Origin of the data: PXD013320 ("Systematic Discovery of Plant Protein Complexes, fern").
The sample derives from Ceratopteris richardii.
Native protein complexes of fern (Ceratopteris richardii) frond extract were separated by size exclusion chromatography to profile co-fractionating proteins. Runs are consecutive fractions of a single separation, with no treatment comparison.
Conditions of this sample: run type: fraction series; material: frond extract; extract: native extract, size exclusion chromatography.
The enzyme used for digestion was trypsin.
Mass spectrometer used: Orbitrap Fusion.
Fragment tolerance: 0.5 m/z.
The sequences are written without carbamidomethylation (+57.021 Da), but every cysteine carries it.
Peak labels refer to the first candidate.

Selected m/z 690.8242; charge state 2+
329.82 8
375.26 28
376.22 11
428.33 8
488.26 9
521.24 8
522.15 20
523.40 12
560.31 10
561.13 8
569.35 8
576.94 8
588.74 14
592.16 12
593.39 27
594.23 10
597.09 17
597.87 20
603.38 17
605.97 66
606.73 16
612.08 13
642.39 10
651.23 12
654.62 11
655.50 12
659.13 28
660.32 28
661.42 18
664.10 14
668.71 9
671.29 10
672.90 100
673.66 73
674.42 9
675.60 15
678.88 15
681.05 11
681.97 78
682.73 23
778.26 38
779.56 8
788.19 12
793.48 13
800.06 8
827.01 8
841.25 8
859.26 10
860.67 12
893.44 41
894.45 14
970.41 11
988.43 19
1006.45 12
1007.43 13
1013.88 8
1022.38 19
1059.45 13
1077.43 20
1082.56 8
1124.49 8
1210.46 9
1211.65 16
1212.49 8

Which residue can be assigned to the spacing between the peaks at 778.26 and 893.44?
For a gap of 115.18, the match is aspartate (D), with residue mass 115.03.

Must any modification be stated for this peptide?
No reportable modification.

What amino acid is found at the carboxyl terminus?
Residue: arginine (R).

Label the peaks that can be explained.
m/z 375.26: y3
m/z 488.26: b5
m/z 522.15: y4
m/z 593.39: y5
m/z 594.23: y5+i
m/z 603.38: b6
m/z 605.97: y11^2
m/z 642.39: b7-H2O
m/z 655.50: y12^2
m/z 660.32: b7
m/z 681.97: prec-H2O^2
m/z 778.26: y7
m/z 788.19: b8
m/z 841.25: b9-H2O
m/z 859.26: b9
m/z 893.44: y8
m/z 894.45: y8+i
m/z 988.43: b10-H2O
m/z 1006.45: b10
m/z 1022.38: y9
m/z 1059.45: b11-H2O
m/z 1077.43: b11
m/z 1210.46: y11

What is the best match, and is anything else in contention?
AVSTEDGQAFAER [near certain]

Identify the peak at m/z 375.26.
That peak, m/z 375.26, is y3: the last 3 residues (AER), charge 1+.

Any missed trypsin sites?
Missed sites: 0.

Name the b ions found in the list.
b5, b6, b7, b8, b9, b10 and b11.